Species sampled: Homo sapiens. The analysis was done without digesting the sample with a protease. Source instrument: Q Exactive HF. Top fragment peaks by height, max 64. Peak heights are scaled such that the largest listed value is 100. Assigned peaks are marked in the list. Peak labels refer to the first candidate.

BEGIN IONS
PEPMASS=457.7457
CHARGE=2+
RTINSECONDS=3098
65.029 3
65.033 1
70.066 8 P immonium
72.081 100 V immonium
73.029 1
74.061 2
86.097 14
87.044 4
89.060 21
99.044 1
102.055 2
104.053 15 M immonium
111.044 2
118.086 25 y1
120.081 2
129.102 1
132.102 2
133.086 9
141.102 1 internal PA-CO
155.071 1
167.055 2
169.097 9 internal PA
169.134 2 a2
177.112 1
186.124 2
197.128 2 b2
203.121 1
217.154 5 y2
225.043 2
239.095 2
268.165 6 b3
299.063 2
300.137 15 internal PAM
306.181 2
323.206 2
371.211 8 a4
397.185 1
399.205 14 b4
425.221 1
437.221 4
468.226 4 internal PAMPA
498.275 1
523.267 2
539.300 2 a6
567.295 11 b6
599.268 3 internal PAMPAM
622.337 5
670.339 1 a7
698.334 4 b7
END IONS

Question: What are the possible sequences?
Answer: VPAMPAMVV - 0.99

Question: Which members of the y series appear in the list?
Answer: y1 and y2.